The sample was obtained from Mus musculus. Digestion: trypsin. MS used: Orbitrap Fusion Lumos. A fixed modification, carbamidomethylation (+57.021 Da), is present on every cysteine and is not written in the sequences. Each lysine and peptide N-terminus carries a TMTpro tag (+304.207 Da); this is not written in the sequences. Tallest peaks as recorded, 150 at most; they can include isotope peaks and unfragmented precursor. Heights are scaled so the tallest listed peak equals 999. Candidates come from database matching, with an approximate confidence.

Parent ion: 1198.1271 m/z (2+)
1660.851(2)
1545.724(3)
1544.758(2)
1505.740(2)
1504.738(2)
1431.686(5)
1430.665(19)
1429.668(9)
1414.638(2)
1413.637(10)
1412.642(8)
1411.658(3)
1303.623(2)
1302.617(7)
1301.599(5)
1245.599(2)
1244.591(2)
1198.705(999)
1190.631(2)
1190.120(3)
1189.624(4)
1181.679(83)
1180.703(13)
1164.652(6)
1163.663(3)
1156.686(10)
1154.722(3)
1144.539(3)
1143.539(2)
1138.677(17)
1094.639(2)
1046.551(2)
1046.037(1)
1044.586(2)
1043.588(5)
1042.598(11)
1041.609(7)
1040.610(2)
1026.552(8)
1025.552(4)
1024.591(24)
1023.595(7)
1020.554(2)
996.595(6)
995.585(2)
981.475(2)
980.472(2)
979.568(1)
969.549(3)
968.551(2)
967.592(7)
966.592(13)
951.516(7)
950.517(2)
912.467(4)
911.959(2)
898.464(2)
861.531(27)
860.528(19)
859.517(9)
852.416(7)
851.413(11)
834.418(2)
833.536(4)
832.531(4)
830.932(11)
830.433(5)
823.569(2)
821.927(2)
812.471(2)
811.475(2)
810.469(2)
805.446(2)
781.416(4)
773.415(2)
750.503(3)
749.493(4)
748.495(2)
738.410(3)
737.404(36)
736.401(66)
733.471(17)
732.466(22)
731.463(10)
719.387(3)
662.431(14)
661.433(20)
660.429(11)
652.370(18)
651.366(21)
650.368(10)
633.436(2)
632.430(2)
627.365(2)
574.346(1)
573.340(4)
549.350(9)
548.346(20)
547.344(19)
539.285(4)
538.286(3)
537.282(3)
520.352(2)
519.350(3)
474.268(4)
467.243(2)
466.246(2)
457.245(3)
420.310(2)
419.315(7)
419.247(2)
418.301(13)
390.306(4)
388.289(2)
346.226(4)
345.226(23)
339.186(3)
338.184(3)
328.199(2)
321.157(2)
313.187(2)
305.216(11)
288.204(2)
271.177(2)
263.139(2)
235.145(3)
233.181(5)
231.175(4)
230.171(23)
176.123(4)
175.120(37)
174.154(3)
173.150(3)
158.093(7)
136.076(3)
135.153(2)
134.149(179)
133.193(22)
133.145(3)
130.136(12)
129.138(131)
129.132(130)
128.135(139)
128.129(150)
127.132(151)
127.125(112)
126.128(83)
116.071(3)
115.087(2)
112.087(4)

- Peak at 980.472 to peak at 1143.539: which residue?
  The interval measures 163.067 and matches tyrosine (Y), residue mass 163.063.

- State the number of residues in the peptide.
  Peptide length = 15 residues.

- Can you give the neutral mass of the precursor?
  The value is 2394.240 Da, the product of (m/z − 1.00728) and 2.

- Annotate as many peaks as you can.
  * 175.120 = y1
* 288.204 = y2
* 345.226 = y3
* 474.268 = y4
* 573.340 = y5
* 736.401 = y6
* 980.472 = y8
* 1143.539 = y9
* 1244.591 = y10
* 1301.599 = y11
* 1429.668 = y12
* 966.592 = b3
* 1094.639 = b4
* 830.433 = b9++
* 911.959 = b10++
* 158.093 = y1-NH3
* 271.177 = y2-NH3
* 328.199 = y3-NH3
* 457.245 = y4-NH3
* 719.387 = y6-NH3
* 1411.658 = y12-H2O
* 1412.642 = y12-NH3
* 821.927 = b9-NH3++
* 823.569 = a2
* 1189.624 = precursor-NH3++
* 112.087 = Imm-R-NH3
* 136.076 = Imm-Y
* 305.216 = whole tag
* 126.128 = tag reporter
* 127.125 = tag reporter
* 127.132 = tag reporter
* 128.129 = tag reporter
* 128.135 = tag reporter
* 129.132 = tag reporter
* 129.138 = tag reporter
* 130.136 = tag reporter
* 133.145 = tag reporter
* 134.149 = tag reporter
* 135.153 = tag reporter
* 176.123 = y1 13C
* 346.226 = y3 13C
* 574.346 = y5 13C
* 737.404 = y6 13C
* 738.410 = y6 13C2
* 912.467 = b10++ 13C
* 967.592 = b3 13C
* 981.475 = y8 13C
* 1190.120 = precursor-NH3++ 13C
* 1190.631 = precursor-NH3++ 13C2
* 1245.599 = y10 13C
* 1413.637 = y12-NH3 13C
* 1414.638 = y12-NH3 13C2

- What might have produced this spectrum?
  NKDQGTYEDYVEGLR
How sure: near certain